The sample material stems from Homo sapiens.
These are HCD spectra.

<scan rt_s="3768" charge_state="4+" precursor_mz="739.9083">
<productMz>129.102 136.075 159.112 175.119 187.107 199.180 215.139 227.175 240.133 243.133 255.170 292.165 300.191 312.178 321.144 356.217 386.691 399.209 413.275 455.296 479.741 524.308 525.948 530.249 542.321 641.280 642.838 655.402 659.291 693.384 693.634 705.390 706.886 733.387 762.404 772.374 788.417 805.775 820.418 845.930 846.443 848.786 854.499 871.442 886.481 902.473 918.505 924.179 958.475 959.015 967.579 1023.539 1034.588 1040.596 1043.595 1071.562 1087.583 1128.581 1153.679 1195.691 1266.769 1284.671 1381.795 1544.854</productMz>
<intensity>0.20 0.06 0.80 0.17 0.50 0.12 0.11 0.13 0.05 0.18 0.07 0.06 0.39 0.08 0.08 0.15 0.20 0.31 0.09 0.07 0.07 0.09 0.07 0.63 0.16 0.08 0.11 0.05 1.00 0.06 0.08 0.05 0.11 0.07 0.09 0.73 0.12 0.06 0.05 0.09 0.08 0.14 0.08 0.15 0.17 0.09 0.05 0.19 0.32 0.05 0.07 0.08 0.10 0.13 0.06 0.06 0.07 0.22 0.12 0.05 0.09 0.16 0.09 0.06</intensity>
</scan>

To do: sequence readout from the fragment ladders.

A neutral mass of 2955.604 Da follows from the precursor at m/z 739.9083 with charge 4+.

y ladder from the C-terminus, baseline water + proton = 19.018:
y1 175.119: +156.101 = R
y2 312.178: +137.059 = H
y3 399.209: +87.031 = S
y4 530.249: +131.040 = M
y5 659.291: +129.042 = E
y6 772.374: +113.083 = L/I
y7 871.442: +99.068 = V
y8 958.475: +87.033 = S
y9 1071.562: +113.087 = L/I
y10 1128.581: +57.019 = G
y 1284.671: +156.090 = tentatively R, or G + V, order unknown
MH+ exceeds the last y ion by 1671.94, corresponding to an unassigned stretch

b ladder (N-terminus first), start = proton (1.007):
b2 187.107: +186.100 = tentatively S + V, order unknown
b3 300.191: +113.084 = L/I
b4 413.275: +113.084 = L/I
b5 542.321: +129.046 = E
b6 655.402: +113.081 = L/I
b 1040.596: +385.194 = an unassigned stretch
b 1153.679: +113.083 = L/I
b 1266.769: +113.090 = L/I
b 1381.795: +115.026 = D
b 1544.854: +163.059 = Y

From b 1544.854, y 1284.671 and the neutral mass: 128.09 = K

Result: (186.100 Da)LLEL(385.194 Da)LLDYK(156.090 Da)GLSVLEMSHR, incomplete where a mass is shown. Mass does not tell L from I, so L stands for either.

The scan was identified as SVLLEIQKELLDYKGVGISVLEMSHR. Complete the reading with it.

SV weighs 186.100, for the gap of 186.100.
QKE weighs 385.196, for the gap of 385.194.
GV weighs 156.090, for the gap of 156.090.
Peptide mass: 2955.610 Da (calculated).

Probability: 99%
Ions assigned: 136.075 = imm. Y, 159.112 = a2, 175.119 = y1, 187.107 = b2, 199.180 = int(LL-CO), 215.139 = int(LE-CO), 227.175 = int(LL), 243.133 = int(LE), 292.165 = int(YK), 300.191 = b3, 312.178 = y2, 321.144 = y5-H2O++, 356.217 = int(LLE), 386.691 = y6++, 399.209 = y3, 413.275 = b4, 479.741 = y8++, 524.308 = b5-H2O, 525.948 = y14+++, 530.249 = y4, 542.321 = b5, 641.280 = y5-H2O, 642.838 = y12++, 655.402 = b6, 659.291 = y5, 693.384 = y24++++, 693.634 = y24++++ isotope, 706.886 = y13++, 772.374 = y6, 788.417 = y14++, 805.775 = y21+++, 845.930 = y15++, 848.786 = y22+++, 871.442 = y7, 886.481 = y23+++, 902.473 = y16++, 924.179 = y24+++, 958.475 = y8, 959.015 = y17++, 1023.539 = y18++, 1034.588 = b19-H2O++, 1040.596 = b9, 1043.595 = b19++, 1071.562 = y9, 1087.583 = y19++, 1128.581 = y10, 1153.679 = b10, 1266.769 = b11, 1284.671 = y12, 1381.795 = b12, 1544.854 = b13